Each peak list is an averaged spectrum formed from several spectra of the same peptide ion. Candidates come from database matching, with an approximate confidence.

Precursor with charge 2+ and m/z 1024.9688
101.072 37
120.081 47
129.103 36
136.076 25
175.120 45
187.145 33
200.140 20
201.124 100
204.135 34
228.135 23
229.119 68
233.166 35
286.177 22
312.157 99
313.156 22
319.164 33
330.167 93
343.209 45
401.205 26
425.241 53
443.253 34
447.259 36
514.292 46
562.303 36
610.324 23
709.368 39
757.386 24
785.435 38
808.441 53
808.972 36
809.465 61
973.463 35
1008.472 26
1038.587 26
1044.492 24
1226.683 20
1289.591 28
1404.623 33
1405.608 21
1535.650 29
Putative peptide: DITLAMDC(+71.04)AASEFYKDGK
Match confidence: high
Modifications: propionamide on C8; Chemical formula: C88H137N21O31S2; Bonds covered: 13 of 17; From protein: Enolase (eno, P0A6P9); Species: Escherichia coli; Order taken from the database: D1-I2, C8-A9, S11-E12, G17-K18
Fragment assignments:
101.072 37 unassigned
120.081 47 Imm-F
129.103 36 y1-18
136.076 25 Imm-Y
175.120 45 unassigned
187.145 33 unassigned
200.140 20 unassigned
201.124 100 a2
204.135 34 y2
228.135 23 unassigned
229.119 68 b2
233.166 35 unassigned
286.177 22 int. TLA
312.157 99 b3-18
313.156 22 b3-18 M+1
319.164 33 y3
330.167 93 b3
343.209 45 unassigned
401.205 26 unassigned
425.241 53 b4-18
443.253 34 b4
447.259 36 y4
514.292 46 b5
562.303 36 unassigned
610.324 23 y5
709.368 39 unassigned
757.386 24 y6
785.435 38 unassigned
808.441 53 unassigned
808.972 36 unassigned
809.465 61 unassigned
973.463 35 y8
1008.472 26 unassigned
1038.587 26 unassigned
1044.492 24 y9
1226.683 20 unassigned
1289.591 28 y11
1404.623 33 y12
1405.608 21 y12 M+1
1535.650 29 y13

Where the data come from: The biological material was derived from Escherichia coli. Fragmentation: HCD.